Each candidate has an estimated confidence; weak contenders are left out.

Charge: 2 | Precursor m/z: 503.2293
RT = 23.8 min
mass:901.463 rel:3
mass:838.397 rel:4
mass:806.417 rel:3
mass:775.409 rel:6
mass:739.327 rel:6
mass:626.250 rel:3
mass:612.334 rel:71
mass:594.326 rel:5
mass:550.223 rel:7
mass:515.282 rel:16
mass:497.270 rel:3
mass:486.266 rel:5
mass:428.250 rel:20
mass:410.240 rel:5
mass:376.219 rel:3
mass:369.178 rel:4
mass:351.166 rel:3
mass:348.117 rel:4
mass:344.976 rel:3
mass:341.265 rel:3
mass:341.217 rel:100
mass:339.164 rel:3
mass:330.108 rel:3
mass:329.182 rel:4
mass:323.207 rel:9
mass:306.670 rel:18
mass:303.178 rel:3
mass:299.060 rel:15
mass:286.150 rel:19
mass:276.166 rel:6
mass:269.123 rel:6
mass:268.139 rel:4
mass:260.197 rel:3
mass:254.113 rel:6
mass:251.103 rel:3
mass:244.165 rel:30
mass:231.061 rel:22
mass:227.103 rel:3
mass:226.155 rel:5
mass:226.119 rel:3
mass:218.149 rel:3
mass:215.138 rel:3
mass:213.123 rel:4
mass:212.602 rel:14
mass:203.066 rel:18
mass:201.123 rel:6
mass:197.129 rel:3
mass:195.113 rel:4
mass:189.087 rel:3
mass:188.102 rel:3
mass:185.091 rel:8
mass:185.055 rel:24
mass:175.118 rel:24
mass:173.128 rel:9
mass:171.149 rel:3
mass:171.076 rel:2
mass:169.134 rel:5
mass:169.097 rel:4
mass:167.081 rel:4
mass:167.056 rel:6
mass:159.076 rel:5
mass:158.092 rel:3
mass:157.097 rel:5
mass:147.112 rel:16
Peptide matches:
1) DDYPSSPPK, 99%
PTMs: none
Formula: C44H64N10O17
Precursor mass error: -1.0 ppm
Cleavages seen: 7 of 8
Protein's organism: Homo sapiens
Observed mass: 1004.444 Da
Residues the ladder does not order: none
Marked peaks:
mz,ion
147.11,y1
157.10,internal PS-CO
167.08,internal PS-H2O
185.09,internal PS
195.11,internal PP
203.07,a2
226.16,y2-H2O
231.06,b2
244.17,y2
306.67,y6(2+)
323.21,y3-H2O
341.22,y3
369.18,internal PSSP
410.24,y4-H2O
428.25,y4
497.27,y5-H2O
515.28,y5
594.33,y6-H2O
612.33,y6

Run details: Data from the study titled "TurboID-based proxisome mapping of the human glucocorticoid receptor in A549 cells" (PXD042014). Species of origin: Homo sapiens. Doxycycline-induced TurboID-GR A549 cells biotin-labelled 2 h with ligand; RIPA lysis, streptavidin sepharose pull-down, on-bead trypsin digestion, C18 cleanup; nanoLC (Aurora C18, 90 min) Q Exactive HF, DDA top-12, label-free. The sample: strain: A549; material: cells; extract: streptavidin pull-down of biotinylated proteins. Protease used: trypsin. MS2 spectra: HCD, acquired on Q Exactive HF.